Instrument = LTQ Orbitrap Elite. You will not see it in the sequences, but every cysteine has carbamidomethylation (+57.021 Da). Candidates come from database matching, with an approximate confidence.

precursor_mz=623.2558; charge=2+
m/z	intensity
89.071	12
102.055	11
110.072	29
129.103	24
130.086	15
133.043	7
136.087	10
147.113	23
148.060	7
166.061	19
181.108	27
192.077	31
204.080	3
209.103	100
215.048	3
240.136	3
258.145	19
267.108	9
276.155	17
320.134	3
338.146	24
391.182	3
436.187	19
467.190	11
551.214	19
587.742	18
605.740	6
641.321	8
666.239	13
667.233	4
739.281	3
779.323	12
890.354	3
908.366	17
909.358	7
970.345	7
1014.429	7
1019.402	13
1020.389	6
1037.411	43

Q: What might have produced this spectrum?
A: AHEEIDDCEK 99%

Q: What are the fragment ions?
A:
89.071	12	n/a
102.055	11	E immonium
110.072	29	H immonium
129.103	24	y1-H2O+
130.086	15	y1-NH3+
133.043	7	C(cam) immonium
136.087	10	n/a
147.113	23	y1+
148.060	7	n/a
166.061	19	n/a
181.108	27	a2+
192.077	31	n/a
204.080	3	n/a
209.103	100	b2+
215.048	3	n/a
240.136	3	n/a
258.145	19	y2-H2O+
267.108	9	int(HE)
276.155	17	y2+
320.134	3	b3-H2O+
338.146	24	b3+
391.182	3	n/a
436.187	19	y3+
467.190	11	b4+
551.214	19	y4+
587.742	18	y9++
605.740	6	n/a
641.321	8	n/a
666.239	13	y5+
667.233	4	y5+ isotope
739.281	3	n/a
779.323	12	y6+
890.354	3	y7-H2O+
908.366	17	y7+
909.358	7	y7+ isotope
970.345	7	n/a
1014.429	7	n/a
1019.402	13	y8-H2O+
1020.389	6	y8-NH3+
1037.411	43	y8+